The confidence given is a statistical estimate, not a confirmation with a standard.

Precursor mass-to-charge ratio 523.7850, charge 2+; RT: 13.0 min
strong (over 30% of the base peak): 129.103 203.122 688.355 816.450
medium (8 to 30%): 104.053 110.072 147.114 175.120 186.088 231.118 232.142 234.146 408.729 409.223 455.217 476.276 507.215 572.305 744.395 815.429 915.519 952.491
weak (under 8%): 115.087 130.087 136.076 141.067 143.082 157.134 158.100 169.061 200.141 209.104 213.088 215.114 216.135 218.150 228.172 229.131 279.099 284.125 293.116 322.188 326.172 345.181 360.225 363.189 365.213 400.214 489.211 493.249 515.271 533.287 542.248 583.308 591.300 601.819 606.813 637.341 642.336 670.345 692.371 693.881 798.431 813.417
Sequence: MVKPDLESK
P(correct): 99%
Chemical formula: C45H79N11O15S
Explained intensity: 63%
Bond coverage: 8 of 8
Observed mass: 1045.555 Da
Identified fragments:
mz,ion
104.05,imm. M
129.10,y1-H2O
130.09,y1-NH3
147.11,y1
203.12,a2
213.09,PD internal
216.14,y2-H2O
228.17,VK internal
231.12,b2
234.15,y2
326.17,PDL internal
345.18,y3-H2O
363.19,y3
400.21,y7-NH3++
408.73,y7++
455.22,PDLE internal
476.28,y4
515.27,p-NH3++
542.25,PDLES internal
591.30,y5
670.35,y6-H2O
688.36,y6
813.42,b7
816.45,y7
915.52,y8
Likely interfering peptide: ANIAHLHATAPDAAAK (3+, m/z 524.62): b2 186.09, y2 218.15, y4 360.23, y6 572.31, y8 744.40, y9 815.43, y10 952.49

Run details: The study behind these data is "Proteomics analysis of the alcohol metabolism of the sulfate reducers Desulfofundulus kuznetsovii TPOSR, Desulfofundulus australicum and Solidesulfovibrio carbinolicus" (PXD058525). Conditions of this sample: material: cells; genotype: wild type; treatment: electron donor: methanol; dose: 20 mM; medium: sulfate basal medium with cobalt and vitamin B12; time: mid-exponential phase. Protein cleavage by trypsin. Acquisition details: instrument Orbitrap Exploris 480, fragmentation HCD.